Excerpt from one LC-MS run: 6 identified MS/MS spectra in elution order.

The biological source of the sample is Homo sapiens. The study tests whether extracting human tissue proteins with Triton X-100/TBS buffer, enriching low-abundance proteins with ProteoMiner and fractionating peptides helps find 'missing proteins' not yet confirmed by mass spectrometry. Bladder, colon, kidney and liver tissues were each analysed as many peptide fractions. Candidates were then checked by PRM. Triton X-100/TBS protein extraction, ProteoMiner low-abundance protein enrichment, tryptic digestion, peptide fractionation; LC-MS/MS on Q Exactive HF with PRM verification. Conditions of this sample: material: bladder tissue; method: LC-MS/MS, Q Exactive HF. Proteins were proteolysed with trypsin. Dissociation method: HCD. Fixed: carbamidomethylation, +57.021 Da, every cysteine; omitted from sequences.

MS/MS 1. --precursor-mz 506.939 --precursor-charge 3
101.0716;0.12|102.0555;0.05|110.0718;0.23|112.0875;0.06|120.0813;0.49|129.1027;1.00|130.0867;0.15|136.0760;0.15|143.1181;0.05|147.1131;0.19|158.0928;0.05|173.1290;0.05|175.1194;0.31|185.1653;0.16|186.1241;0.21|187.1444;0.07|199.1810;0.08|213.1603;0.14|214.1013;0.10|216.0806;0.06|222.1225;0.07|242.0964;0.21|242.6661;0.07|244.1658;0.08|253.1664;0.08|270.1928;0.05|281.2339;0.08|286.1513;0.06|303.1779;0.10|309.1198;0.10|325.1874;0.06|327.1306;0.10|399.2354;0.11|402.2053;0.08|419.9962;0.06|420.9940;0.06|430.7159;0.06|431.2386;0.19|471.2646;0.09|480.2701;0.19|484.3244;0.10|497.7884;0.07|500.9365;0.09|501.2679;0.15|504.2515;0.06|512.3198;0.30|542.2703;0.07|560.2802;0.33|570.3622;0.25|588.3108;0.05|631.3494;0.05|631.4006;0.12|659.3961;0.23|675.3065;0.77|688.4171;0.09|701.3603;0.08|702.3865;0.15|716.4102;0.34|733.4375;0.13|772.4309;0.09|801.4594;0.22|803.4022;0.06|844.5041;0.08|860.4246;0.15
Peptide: LRELFGKDEQQR
Posterior probability: 99%
Calculated mass: 1517.7950 Da; Species: Homo sapiens; Order not fixed by the main ion series: L1-R2
Peak annotations: y1 = 175.12, y2 = 303.18, y3 = 431.24, y4 = 560.28, y5 = 675.31, y6 = 803.40, y6²⁺ = 402.21, y7 = 860.42, y7²⁺ = 430.72, y8²⁺ = 504.25, b2 = 270.19, b3 = 399.24, b4 = 512.32, b6 = 716.41, b7 = 844.50, b8²⁺ = 480.27, y1-NH3 = 158.09, y2-NH3 = 286.15, y4-H2O = 542.27, b2-NH3 = 253.17, b8-H2O²⁺ = 471.26, a4 = 484.32, a6 = 688.42, parent-H2O³⁺ = 500.94, parent-NH3³⁺ = 501.27, internal GK = 186.12, immonium Q = 101.07, immonium E = 102.06, immonium R-NH3 = 112.09, immonium F = 120.08

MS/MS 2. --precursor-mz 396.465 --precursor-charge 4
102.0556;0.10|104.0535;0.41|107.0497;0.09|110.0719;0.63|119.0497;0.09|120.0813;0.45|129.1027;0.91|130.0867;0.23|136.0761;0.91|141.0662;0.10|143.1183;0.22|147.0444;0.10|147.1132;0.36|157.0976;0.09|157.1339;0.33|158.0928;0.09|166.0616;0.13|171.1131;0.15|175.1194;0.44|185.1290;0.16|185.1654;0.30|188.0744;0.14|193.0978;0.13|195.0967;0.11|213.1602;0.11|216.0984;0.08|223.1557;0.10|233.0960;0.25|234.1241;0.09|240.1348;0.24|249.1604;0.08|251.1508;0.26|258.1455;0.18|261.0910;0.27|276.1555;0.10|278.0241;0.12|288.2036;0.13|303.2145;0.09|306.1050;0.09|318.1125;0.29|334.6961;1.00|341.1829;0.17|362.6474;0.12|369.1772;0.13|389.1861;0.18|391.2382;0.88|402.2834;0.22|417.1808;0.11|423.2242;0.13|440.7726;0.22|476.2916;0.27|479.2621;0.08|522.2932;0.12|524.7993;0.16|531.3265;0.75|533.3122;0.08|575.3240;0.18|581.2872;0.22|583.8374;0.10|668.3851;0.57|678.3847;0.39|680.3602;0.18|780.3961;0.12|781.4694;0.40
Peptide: MEGVTNAVLHEVKR
Posterior probability: 99%
Calculated mass: 1581.8297 Da; Species: Homo sapiens; Order not fixed by the main ion series: M1-E2
Peak annotations: y1 = 175.12, y2 = 303.21, y3 = 402.28, y4 = 531.33, y5 = 668.39, y5²⁺ = 334.70, y6 = 781.47, y6²⁺ = 391.24, y7²⁺ = 440.77, y8²⁺ = 476.29, y9²⁺ = 533.31, y10²⁺ = 583.84, b2 = 261.09, b3 = 318.11, b4 = 417.18, y1-NH3 = 158.09, y9-NH3²⁺ = 524.80, y10-NH3²⁺ = 575.32, a2 = 233.10, a4 = 389.19, internal GV-CO = 129.10, internal AV-CO = 143.12, internal GV = 157.10, internal AV = 171.11, internal VL-CO = 185.17, internal VL = 213.16, internal TN = 216.10, internal LH-CO = 223.16, internal GVT-H2O = 240.13, internal LH = 251.15, internal GVT = 258.15, internal VLHE = 479.26, immonium E = 102.06, immonium M = 104.05, immonium H = 110.07

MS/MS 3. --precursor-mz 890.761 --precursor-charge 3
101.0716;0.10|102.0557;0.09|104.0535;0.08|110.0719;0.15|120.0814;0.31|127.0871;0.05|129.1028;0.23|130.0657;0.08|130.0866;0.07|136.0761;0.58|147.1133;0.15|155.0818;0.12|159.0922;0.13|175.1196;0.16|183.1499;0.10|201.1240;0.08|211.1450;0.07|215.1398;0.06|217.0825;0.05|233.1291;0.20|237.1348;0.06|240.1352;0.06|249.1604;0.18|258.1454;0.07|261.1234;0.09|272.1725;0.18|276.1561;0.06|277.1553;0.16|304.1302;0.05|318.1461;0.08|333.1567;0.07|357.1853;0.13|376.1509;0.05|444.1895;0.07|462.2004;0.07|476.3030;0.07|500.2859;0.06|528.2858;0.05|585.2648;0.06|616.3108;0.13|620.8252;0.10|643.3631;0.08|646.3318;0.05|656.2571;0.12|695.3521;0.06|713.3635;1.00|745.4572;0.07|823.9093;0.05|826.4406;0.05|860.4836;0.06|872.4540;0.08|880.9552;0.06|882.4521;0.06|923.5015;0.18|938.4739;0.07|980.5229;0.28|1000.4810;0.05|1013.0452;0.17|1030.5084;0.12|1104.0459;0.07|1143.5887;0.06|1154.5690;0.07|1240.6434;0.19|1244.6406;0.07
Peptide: YLYSASMLAAENDPYGPLPPGWEK as its M+1 isotope
Posterior probability: 90%
Calculated mass: 2668.2519 Da; Species: Homo sapiens; Order not fixed by the main ion series: Y1-L2, Y3-A9, A10-D13, P20-W22
Peak annotations: y1 = 147.11, y2 = 276.16, y5 = 616.31, y6 = 713.36, y6²⁺ = 357.19, y7 = 826.44, y8 = 923.50, y9 = 980.52, y10 = 1143.59, y11 = 1240.64, y11²⁺ = 620.83, b2 = 277.16, b9 = 1000.48, y1-H2O = 129.10, y1-NH3 = 130.09, y2-H2O = 258.15, y6-H2O = 695.35, a2 = 249.16, internal GP-CO = 127.09, internal GP = 155.08, internal PL-CO = 183.15, internal PL = 211.15, internal PY-CO = 233.13, internal PY = 261.12, internal PYG = 318.15, internal DPY = 376.15, internal PYGPL = 528.29, immonium E = 102.06, immonium M = 104.05, immonium Y = 136.08, immonium W = 159.09

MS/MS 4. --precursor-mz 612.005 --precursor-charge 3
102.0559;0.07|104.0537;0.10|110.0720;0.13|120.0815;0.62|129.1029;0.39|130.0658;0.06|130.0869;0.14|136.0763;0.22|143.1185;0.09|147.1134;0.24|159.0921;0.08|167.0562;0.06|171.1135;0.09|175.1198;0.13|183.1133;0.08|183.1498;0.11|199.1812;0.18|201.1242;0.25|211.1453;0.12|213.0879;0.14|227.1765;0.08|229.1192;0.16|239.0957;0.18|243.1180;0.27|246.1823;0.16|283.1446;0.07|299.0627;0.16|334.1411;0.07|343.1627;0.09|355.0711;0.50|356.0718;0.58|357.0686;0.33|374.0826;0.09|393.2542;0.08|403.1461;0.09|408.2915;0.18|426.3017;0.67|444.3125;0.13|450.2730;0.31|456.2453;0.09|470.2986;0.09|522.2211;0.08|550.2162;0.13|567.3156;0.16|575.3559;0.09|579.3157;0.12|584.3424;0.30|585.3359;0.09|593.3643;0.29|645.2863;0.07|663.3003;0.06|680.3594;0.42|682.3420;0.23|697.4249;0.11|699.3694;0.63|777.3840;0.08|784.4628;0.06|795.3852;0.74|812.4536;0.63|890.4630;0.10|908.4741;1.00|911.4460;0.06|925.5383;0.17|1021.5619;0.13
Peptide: DLKLDNLLLDTEGFVK as its M+1 isotope
Posterior probability: 90%
Calculated mass: 1831.9931 Da; Species: Homo sapiens; Order not fixed by the main ion series: D1-L2, K3-L4, D5-N6
Peak annotations: y1 = 147.11, y2 = 246.18, y3 = 393.25, y4 = 450.27, y5 = 579.32, y6 = 680.36, y7 = 795.39, y8 = 908.47, y9 = 1021.56, b2 = 229.12, b4 = 470.30, b6 = 699.37, b7 = 812.45, b8 = 925.54, y1-H2O = 129.10, y1-NH3 = 130.09, y7-H2O = 777.38, y8-H2O = 890.46, b5-H2O = 567.32, b6-NH3 = 682.34, a2 = 201.12, a7 = 784.46, internal LL-CO = 199.18, internal LL = 227.18, internal EGF = 334.14, internal LDN = 343.16, internal DTEG = 403.15, internal LDNL = 456.25, immonium E = 102.06, immonium F = 120.08

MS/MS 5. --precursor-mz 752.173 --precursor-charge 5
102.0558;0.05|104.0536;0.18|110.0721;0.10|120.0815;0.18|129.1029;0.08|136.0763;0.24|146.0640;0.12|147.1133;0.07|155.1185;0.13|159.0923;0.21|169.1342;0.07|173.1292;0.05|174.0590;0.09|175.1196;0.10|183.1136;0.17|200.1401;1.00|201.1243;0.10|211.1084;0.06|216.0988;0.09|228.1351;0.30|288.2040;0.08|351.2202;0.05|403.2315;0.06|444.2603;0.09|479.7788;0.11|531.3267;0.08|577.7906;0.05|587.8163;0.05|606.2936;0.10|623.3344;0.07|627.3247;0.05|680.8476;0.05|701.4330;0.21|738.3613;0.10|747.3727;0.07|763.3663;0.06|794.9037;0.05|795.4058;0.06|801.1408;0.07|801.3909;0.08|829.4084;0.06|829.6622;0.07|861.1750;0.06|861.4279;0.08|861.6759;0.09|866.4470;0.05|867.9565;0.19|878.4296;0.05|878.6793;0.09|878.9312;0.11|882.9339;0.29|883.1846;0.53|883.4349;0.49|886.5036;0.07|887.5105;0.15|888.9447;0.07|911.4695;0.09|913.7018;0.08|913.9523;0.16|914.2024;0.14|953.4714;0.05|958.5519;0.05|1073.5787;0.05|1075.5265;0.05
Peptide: NLSQILSDREEIAHNMQSTLDDATDAWGIKVER as its M+1 isotope
Posterior probability: 85%
Calculated mass: 3754.8221 Da; Species: Homo sapiens; Order not fixed by the main ion series: N1-L2, S3-H14, N15-Q17, S18-T19, G28-I29, V31-E32
Peak annotations: y1 = 175.12, y3 = 403.23, y4 = 531.33, y6 = 701.43, y6²⁺ = 351.22, y7 = 887.51, y7²⁺ = 444.26, y8 = 958.55, y8²⁺ = 479.78, y9 = 1073.58, y10²⁺ = 587.82, y11²⁺ = 623.33, y12²⁺ = 680.85, y13²⁺ = 738.36, y14²⁺ = 794.90, y16²⁺ = 888.94, y19²⁺ = 1075.53, b2 = 228.14, b2-NH3 = 211.11, b14-NH3²⁺ = 795.41, a2 = 200.14, internal LS-CO = 173.13, internal LS-H2O = 183.11, internal LS = 201.12, internal SQ = 216.10, immonium E = 102.06, immonium M = 104.05, immonium H = 110.07, immonium W = 159.09

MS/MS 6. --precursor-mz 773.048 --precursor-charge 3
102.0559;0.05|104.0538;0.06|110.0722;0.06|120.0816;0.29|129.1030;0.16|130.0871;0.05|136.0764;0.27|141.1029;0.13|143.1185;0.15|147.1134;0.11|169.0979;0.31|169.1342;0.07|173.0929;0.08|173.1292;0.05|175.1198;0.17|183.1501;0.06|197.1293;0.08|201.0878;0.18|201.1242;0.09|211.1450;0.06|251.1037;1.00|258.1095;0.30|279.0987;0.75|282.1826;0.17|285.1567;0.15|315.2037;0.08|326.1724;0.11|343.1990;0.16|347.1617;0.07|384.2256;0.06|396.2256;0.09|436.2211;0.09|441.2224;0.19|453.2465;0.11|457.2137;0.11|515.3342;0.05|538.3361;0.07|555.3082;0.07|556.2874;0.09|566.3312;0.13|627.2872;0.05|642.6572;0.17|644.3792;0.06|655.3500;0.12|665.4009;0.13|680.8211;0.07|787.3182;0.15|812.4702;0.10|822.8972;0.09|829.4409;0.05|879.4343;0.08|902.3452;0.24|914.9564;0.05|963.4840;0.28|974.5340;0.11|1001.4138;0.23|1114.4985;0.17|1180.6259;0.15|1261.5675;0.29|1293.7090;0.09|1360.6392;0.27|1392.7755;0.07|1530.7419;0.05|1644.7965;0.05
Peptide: N(deam)YLPAINGIVFLVDCADHER
Posterior probability: 99%
Calculated mass: 2316.1209 Da; Species: Homo sapiens; Order not fixed by the main ion series: N1-Y2, G8-I9, A16-D17, H18-E19
Peak annotations: y1 = 175.12, y3 = 441.22, y5 = 627.29, y6 = 787.32, y7 = 902.35, y8 = 1001.41, y9 = 1114.50, y10 = 1261.57, y11 = 1360.64, y11²⁺ = 680.82, y13 = 1530.74, y14 = 1644.80, y14²⁺ = 822.90, y15²⁺ = 879.43, y16²⁺ = 914.96, y17²⁺ = 963.48, y17³⁺ = 642.66, b2 = 279.10, b6-H2O = 655.35, a2 = 251.10, internal PA-CO = 141.10, internal PA = 169.10, internal LP-CO = 183.15, internal LP = 211.15, internal LPA = 282.18, internal ING = 285.16, internal NGIV = 384.23, internal PAIN = 396.23, internal PAING = 453.25, internal PAINGI = 566.33, immonium E = 102.06, immonium H = 110.07, immonium F = 120.08, immonium Y = 136.08